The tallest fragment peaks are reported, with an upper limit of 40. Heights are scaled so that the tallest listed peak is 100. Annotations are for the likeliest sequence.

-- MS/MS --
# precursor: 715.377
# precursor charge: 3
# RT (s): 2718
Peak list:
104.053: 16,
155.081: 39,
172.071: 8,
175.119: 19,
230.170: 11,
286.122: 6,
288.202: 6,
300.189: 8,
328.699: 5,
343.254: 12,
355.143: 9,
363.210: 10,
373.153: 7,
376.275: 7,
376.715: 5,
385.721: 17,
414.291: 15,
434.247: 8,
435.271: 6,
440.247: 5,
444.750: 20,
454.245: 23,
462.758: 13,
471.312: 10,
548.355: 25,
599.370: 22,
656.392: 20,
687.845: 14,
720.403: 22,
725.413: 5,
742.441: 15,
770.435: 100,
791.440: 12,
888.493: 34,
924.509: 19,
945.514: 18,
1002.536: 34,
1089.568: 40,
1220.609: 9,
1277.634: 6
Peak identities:
175.119,y(1) +R
288.202,y(2) +L
435.271,y(3) +F
548.355,y(4) +L
720.403,y(6) +GD
791.440,y(7) +A
888.493,y(8) +P
444.750,y(8)^2
945.514,y(9) +G
1002.536,y(10) +G
1089.568,y(11) +S
1220.609,y(12) +M
1277.634,y(13) +G
687.845,y(14)^2 +P
343.254,b(1) +[+229.1629]-L
414.291,b(2) +A
471.312,b(3) +G
599.370,b(4) +Q
656.392,b(5) +G
770.435,b(6) +N
924.509,b(8) +PG
742.441,a(6)
155.081,int. PG
172.071,int. GN
286.122,int. PGM
373.153,int. PGMS
104.053,Imm-M
230.170,whole tag
Interpretation: [+229.1629]-LAGQGNPGMSGGPAGDLFLR 0.99
Chemical formula: C90[13C]4H151N26[15N]O28S; Intensity explained: 83%; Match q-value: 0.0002; Taxon: Oceanidesulfovibrio marinus; Observed mass: 2143.109 Da

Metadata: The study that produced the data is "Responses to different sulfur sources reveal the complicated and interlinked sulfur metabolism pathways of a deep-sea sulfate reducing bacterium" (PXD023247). Origin (species): Oceanidesulfovibrio marinus. Sample conditions: run type: fraction series; strain: CS1; material: cells. Proteins were subjected to digestion with trypsin. Run on Q Exactive Plus, fragmented with HCD.